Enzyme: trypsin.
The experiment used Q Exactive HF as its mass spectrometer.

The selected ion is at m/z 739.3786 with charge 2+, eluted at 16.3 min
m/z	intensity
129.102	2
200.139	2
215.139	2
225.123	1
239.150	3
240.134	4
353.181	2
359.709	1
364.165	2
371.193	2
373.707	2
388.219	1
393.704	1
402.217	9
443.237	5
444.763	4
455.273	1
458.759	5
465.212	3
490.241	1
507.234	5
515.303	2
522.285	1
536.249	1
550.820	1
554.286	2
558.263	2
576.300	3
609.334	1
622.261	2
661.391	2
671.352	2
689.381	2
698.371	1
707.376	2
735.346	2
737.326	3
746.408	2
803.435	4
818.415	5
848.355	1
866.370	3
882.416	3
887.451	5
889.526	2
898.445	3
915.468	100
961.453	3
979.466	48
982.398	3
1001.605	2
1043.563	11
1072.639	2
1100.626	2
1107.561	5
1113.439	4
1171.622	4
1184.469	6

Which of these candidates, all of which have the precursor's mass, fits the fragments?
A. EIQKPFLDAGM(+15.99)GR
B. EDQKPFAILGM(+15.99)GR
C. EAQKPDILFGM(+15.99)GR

A, that is, EIQKPFLDAGM(+15.99)GR.

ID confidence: very high
Fragment annotation:
a2: 215.139
b2-H2O: 225.123
b3-H2O: 353.181
b3: 371.193
y5-CH4SO: 443.237
y9^2+: 490.241
y5: 507.234
y10-CH4SO^2+: 522.285
y10^2+: 554.286
y6-CH4SO: 558.263
y6: 622.261
y7-CH4SO: 671.352
precursor-CH4SO^2+: 707.376
y7: 735.346
y8-CH4SO: 818.415
y8: 882.416
y9-CH4SO: 915.468
y9-H2O: 961.453
y9: 979.466
y10-CH4SO: 1043.563
y10: 1107.561
y11-CH4SO: 1171.622